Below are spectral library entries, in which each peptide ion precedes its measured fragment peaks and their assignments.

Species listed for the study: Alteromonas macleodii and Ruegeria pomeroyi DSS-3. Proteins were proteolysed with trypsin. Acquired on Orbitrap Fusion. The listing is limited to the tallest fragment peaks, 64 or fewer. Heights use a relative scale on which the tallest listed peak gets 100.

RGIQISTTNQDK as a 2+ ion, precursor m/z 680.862
[
	152.057 [100]
	157.109 [4]
	171.114 [5] (int GI)
	175.119 [24]
	185.093 [4]
	192.076 [10]
	198.086 [4]
	216.086 [5]
	226.081 [7]
	226.118 [9]
	232.082 [6]
	240.134 [5]
	244.093 [4] (int QD)
	244.129 [8] (y2-18)
	262.140 [44] (y2)
	299.171 [8] (int GIQ)
	299.220 [7] (a3)
	303.215 [7]
	327.216 [8] (b3)
	348.072 [7]
	358.130 [6]
	369.716 [5] (b7-18^2)
	372.188 [18] (y3-18)
	373.171 [37] (y3-17)
	390.196 [6] (y3)
	411.734 [6]
	420.241 [8] (b8-18^2)
	428.039 [9]
	438.245 [5] (b4-17)
	455.273 [30] (b4)
	469.208 [6]
	487.210 [5] (y4-17)
	493.588 [6]
	500.252 [13]
	500.745 [6]
	504.242 [16] (y4)
	540.362 [28] (a5)
	568.358 [32] (b5)
	608.300 [19]
	655.388 [17] (b6)
	663.348 [8]
	663.840 [6]
	671.860 [18] (precursor-18^2)
	672.351 [54] (precursor-17^2)
	672.844 [32]
	712.402 [6]
	724.325 [19]
	728.433 [7]
	756.439 [31] (b7)
	813.451 [8]
	829.491 [9] (a8)
	857.484 [37] (b8)
	943.525 [6]
	949.467 [9]
	971.525 [37] (b9)
	1015.553 [6]
	1062.568 [8]
	1071.588 [26] (a10)
	1099.596 [29] (b10)
	1142.632 [9]
	1198.591 [9]
	1214.607 [47] (b11)
	1232.618 [8]
]
Est. probability: 99%

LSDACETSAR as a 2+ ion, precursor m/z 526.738
[
	152.057 [23]
	155.118 [8]
	157.134 [5]
	158.093 [5] (y1-17)
	159.077 [8] (int SA)
	173.129 [47] (a2)
	173.690 [5]
	175.120 [23] (y1)
	187.072 [7] (int DA)
	201.124 [32] (b2)
	203.068 [5] (int SD)
	229.131 [9] (y2-17)
	244.166 [8]
	298.142 [30] (b3-18)
	316.150 [16] (b3)
	333.189 [6] (y3)
	434.236 [40] (y4)
	546.741 [6]
	563.282 [23] (y5)
	666.289 [68] (y6)
	737.325 [73] (y7)
	852.353 [100] (y8)
	921.373 [7] (y9-18)
	939.382 [80] (y9)
]
Est. probability: 99%